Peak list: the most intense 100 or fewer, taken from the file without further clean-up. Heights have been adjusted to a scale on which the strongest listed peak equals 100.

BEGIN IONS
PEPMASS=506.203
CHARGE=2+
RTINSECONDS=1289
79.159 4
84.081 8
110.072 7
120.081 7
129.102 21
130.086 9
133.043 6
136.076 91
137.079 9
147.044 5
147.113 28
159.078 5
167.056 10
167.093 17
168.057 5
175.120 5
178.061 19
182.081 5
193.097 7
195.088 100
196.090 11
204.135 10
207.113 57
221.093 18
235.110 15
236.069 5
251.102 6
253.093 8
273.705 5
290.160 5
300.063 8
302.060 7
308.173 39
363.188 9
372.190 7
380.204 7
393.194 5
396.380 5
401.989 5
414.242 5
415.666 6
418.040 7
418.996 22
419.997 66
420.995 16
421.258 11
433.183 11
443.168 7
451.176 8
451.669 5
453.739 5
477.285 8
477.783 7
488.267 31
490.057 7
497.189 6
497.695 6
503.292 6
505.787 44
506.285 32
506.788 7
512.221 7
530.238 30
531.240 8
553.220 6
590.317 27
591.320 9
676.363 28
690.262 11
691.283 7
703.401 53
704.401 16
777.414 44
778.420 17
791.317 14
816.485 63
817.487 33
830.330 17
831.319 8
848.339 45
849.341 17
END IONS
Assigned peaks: y1 +Y 182.081, y4 +HGG 433.183, y5 +P 530.238, y6 +C[+57.0215] 690.262, y7 +T 791.317, y8 +G 848.339, b2 +YG 221.093, b8 830.330, b8++ 415.666, a2 193.097, precursor-H2O++ 497.189, precursor-NH3++ 497.695, immonium H 110.072, immonium C(cam) 133.043, immonium Y 136.076, immonium Y isotope 137.079, y5 isotope 531.240, y8 isotope 849.341
Best match: YGTC[+57.0215]PHGGY
Reliability: confident, 99%
Chemical formula: C44H58N12O14S
Theoretical neutral mass: 1010.3916 Da
Cleavages seen: 6 of 8
Protein match: Asparagine--tRNA ligase, cytoplasmic (NARS1, O43776)

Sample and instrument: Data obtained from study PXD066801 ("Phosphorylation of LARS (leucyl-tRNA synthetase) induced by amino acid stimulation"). Sample: Homo sapiens. Recorded for this sample: strain: HEK293T; material: cells; genotype: overexpression of FLAG-tagged LARS; extract: anti-FLAG affinity purification, in-gel digest of LARS band. Proteins were digested with trypsin. What were the spectra measured on? Orbitrap Eclipse.